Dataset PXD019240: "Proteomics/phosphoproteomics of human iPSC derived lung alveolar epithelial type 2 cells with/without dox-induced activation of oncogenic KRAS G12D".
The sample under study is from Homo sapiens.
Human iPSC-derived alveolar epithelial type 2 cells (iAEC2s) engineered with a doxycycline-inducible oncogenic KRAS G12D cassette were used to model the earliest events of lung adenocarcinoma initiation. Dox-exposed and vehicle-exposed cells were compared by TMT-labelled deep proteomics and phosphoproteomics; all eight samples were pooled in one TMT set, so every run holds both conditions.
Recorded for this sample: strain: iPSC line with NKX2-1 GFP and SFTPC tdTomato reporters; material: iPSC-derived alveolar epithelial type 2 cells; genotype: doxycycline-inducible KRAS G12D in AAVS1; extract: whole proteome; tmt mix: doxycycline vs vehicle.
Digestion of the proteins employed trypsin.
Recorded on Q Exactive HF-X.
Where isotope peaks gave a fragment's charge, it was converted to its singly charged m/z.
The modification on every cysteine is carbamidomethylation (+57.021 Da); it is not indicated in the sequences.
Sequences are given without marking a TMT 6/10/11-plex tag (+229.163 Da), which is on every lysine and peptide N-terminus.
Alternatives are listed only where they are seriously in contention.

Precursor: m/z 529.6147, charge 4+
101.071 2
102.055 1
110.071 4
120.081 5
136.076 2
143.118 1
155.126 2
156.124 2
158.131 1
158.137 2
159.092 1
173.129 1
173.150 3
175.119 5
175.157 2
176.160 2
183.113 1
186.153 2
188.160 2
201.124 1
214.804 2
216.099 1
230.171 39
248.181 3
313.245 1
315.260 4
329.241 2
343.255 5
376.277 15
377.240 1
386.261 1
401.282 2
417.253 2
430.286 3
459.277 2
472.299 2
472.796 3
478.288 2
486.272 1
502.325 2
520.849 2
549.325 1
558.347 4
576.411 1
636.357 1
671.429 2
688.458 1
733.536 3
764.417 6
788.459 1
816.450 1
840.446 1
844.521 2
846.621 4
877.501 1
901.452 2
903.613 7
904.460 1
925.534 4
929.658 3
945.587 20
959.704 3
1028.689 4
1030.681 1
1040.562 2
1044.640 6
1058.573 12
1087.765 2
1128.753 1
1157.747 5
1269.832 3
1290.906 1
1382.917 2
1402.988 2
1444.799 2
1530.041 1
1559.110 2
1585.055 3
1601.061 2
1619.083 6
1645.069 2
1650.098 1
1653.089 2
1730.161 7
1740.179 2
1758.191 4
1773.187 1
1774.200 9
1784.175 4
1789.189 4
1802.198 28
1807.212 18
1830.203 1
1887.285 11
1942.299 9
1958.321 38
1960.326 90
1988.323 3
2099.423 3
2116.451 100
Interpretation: LSQLKQLLKK - 90%
Modifications: only the fixed ones
Molecular formula: C87[13C]16H183N19[15N]4O22
Calculated mass: 2114.4326 Da
Intensity explained: 16%
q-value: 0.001
Protein match: Coiled-coil domain-containing protein 124 (CCDC124, Q96CT7)
Residues: 193-202
Taxon: Homo sapiens
Observed mass: 2114.430 Da
Residues whose order the peaks leave open: none
Fragment annotation: 376.277 [y1]; 733.536 [y2]; 846.621 [y3]; 959.704 [y4]; 1087.765 [y5]; 1773.187 [y9]; 343.255 [b1]; 430.286 [b2]; 558.347 [b3]; 671.429 [b4]; 1028.689 [b5]; 1269.832 [b7]; 1382.917 [b8]; 1740.179 [b9]; 315.260 [a1]; 101.071 [imm Q]; 230.171 [whole tag]